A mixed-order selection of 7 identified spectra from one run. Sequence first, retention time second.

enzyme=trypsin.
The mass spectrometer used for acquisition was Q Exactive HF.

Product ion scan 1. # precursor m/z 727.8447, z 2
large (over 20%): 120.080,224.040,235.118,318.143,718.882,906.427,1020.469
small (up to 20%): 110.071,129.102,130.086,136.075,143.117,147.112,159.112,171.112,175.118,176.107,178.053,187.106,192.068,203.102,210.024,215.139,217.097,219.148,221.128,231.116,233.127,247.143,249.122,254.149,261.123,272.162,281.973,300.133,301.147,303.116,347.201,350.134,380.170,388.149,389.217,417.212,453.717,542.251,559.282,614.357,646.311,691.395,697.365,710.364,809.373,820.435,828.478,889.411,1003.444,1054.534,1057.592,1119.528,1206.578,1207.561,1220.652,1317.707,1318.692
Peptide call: FTSVNPYSPDATR
Estimated probability: 90%
Competing matches: none found
Explained peaks: y1 175.12 | y3 347.20 | y5 559.28 | y8 906.43 | y8(2+) 453.72 | y9 1020.47 | y10 1119.53 | y11 1206.58 | b2 249.12 | b6 646.31 | b7 809.37 | y5-NH3 542.25 | y8-NH3 889.41 | y9-NH3 1003.44 | b2-H2O 231.12 | b3-H2O 318.14 | b4-H2O 417.21 | a2 221.13 | int. SV-CO 159.11 | int. SV 187.11 | int. PY-CO 233.13 | int. PY 261.12 | int. SVN 301.15 | F immonium 120.08 | Y immonium 136.08
Eluted at 30.4 min

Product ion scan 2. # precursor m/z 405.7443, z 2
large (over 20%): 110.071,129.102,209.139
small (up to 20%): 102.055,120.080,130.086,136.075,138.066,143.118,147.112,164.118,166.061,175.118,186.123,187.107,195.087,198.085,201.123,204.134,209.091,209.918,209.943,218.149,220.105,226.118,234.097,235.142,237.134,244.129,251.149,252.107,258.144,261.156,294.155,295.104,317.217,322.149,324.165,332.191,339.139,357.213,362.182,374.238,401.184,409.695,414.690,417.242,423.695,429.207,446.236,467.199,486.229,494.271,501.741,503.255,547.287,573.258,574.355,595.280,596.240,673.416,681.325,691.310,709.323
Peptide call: HVSIGIGK
Estimated probability: 99%
Competing matches: none found
Explained peaks: y1 147.11 | y2 204.13 | y3 317.22 | y4 374.24 | y6 574.36 | y7 673.42 | b2 237.13 | b3 324.17 | b5 494.27 | y1-H2O 129.10 | y1-NH3 130.09 | y2-H2O 186.12 | y2-NH3 187.11 | y4-NH3 357.21 | a2 209.14 | int. SI 201.12 | int. SIG 258.14 | H immonium 110.07
Eluted at 21.4 min

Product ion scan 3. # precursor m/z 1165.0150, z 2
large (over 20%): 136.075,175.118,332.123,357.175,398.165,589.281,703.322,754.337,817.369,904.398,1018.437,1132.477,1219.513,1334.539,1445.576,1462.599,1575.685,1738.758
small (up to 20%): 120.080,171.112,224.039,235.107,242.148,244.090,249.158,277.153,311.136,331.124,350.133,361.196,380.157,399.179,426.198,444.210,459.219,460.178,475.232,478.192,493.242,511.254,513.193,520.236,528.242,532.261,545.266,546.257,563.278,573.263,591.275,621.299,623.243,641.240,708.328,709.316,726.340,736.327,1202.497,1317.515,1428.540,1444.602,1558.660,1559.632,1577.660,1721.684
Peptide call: LGADSFYIQDSNNSNNGGNWR
Estimated probability: 99%
Competing matches: none found
Explained peaks: y1 175.12 | y2 361.20 | y4 532.26 | y5 589.28 | y6 703.32 | y7 817.37 | y8 904.40 | y9 1018.44 | y10 1132.48 | y11 1219.51 | y12 1334.54 | y13 1462.60 | y14 1575.69 | y15 1738.76 | b2 171.11 | b3 242.15 | b4 357.18 | b5 444.21 | b6 591.28 | b7 754.34 | y11-NH3 1202.50 | y12-NH3 1317.52 | y13-NH3 1445.58 | y14-NH3 1558.66 | b5-H2O 426.20 | b6-H2O 573.26 | b7-H2O 736.33 | a6 563.28 | a7 726.34 | int. SF 235.11 | int. QD 244.09 | int. YI-CO 249.16 | int. YI 277.15 | int. FY 311.14 | int. QDS 331.12 | int. DSF-H2O 332.12 | int. DSF 350.13 | int. SFYI 511.25 | int. DSFY 513.19 | int. YIQD 520.24 | F immonium 120.08 | Y immonium 136.08
Eluted at 41.3 min

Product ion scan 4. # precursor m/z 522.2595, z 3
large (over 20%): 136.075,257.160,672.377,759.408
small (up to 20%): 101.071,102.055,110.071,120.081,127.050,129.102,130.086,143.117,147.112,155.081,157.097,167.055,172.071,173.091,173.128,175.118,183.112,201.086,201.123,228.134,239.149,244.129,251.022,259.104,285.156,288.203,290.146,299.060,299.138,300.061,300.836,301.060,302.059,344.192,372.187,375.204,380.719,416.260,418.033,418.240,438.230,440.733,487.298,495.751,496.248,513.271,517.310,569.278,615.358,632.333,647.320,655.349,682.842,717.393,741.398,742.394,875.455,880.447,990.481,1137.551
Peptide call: AEAGVFDDKDVKDR
Estimated probability: 99%
Competing matches: none found
Explained peaks: y1 175.12 | y2 290.15 | y3 418.24 | y4 517.31 | y5 632.33 | y6(2+) 380.72 | y7 875.46 | y7(2+) 438.23 | y8 990.48 | y9 1137.55 | y9(2+) 569.28 | y11(2+) 647.32 | y12(2+) 682.84 | b2 201.09 | a2 173.09 | a3 244.13 | int. AGV 228.13 | int. AGVF 375.20 | E immonium 102.06 | F immonium 120.08
Eluted at 21.9 min

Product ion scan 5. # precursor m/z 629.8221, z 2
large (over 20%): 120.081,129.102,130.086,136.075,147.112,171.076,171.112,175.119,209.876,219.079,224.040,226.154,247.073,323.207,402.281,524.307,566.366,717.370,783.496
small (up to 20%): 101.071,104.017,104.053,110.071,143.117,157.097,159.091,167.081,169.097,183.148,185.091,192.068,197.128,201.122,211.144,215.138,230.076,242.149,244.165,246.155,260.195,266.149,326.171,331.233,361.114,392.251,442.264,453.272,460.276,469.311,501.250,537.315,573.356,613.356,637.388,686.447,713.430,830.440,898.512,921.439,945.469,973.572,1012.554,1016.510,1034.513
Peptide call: DMNDPLIEAIK
Estimated probability: 99%
Competing matches: none found
Explained peaks: y1 147.11 | y2 260.20 | y3 331.23 | y4 460.28 | y5 573.36 | y6 686.45 | y7 783.50 | y7(2+) 392.25 | y8 898.51 | y9 1012.55 | b2 247.07 | b3 361.11 | y1-H2O 129.10 | y1-NH3 130.09 | y4-H2O 442.26 | a2 219.08 | int. DPL 326.17 | int. PLIE 453.27 | int. PLIEA 524.31 | int. PLIEAI 637.39 | M immonium 104.05
Eluted at 47.3 min

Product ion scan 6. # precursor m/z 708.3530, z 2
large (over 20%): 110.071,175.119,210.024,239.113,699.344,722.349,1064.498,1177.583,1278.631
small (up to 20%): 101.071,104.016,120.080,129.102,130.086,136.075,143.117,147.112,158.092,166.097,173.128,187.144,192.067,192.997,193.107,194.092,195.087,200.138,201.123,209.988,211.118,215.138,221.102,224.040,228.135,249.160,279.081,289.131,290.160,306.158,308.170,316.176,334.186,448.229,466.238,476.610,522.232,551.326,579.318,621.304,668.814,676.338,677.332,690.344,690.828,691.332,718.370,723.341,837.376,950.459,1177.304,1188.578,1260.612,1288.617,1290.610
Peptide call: HTLNIDTVSEMR
Estimated probability: 99%
Competing matches: none found
Explained peaks: y1 175.12 | y2 306.16 | y4 522.23 | y5 621.30 | y6 722.35 | y7 837.38 | y8 950.46 | y9 1064.50 | y10 1177.58 | y11 1278.63 | b2 239.11 | b4 466.24 | b5 579.32 | y1-NH3 158.09 | y2-NH3 289.13 | y11-H2O 1260.61 | b2-H2O 221.10 | b3-H2O 334.19 | b4-H2O 448.23 | b6-H2O 676.34 | a2 211.12 | a5 551.33 | parent-H2O(2+) 699.34 | int. TV-CO 173.13 | int. TL-CO 187.14 | int. LN-CO 200.14 | int. TV 201.12 | int. TL 215.14 | int. LN 228.14 | H immonium 110.07
Eluted at 32.5 min

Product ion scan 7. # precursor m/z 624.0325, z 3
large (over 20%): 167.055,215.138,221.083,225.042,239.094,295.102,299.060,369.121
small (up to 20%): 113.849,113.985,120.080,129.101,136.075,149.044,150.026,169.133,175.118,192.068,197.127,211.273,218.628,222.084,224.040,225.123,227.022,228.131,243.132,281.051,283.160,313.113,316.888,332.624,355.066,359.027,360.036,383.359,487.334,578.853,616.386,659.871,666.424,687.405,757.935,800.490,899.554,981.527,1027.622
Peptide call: EILPVYQQVLAELAKR
Estimated probability: 99%
Competing matches: none found
Explained peaks: y1 175.12 | y4 487.33 | y5 616.39 | y6 687.41 | y7 800.49 | y8 899.55 | y9 1027.62 | y11(2+) 659.87 | y13(2+) 757.94 | b2 243.13 | b2-H2O 225.12 | a2 215.14 | Y immonium 136.08
Eluted at 57.1 min